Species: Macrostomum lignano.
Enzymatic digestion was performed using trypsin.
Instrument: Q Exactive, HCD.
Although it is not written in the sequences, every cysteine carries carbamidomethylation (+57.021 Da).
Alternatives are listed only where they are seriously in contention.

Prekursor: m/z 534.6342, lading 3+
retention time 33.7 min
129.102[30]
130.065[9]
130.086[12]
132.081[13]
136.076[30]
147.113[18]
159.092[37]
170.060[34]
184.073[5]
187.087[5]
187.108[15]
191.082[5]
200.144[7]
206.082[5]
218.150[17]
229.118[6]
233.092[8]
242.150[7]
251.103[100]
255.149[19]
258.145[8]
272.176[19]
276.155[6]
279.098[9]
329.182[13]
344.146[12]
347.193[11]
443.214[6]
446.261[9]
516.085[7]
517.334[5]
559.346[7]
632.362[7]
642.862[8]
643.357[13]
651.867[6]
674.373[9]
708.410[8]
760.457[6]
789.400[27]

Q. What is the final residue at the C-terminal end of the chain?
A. Lysine (K).

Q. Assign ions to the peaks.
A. 129.102 y1-H2O, 130.086 y1-NH3, 147.113 y1, 159.092 immonium W, 258.145 y2-H2O, 272.176 a2, 276.155 y2, 517.334 y4, 632.362 y5, 642.862 y11-H2O++, 643.357 y11-NH3++, 651.867 y11++, 708.410 y12++, 760.457 y6

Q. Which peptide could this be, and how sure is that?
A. WLQETALKDKIEK, 99%
Probable second peptide in the scan: DYDDLVEAK [z=2] - 218.150 y2, 279.098 b2, 347.193 y3, 446.261 y4, 559.346 y5, 674.373 y6, 789.400 y7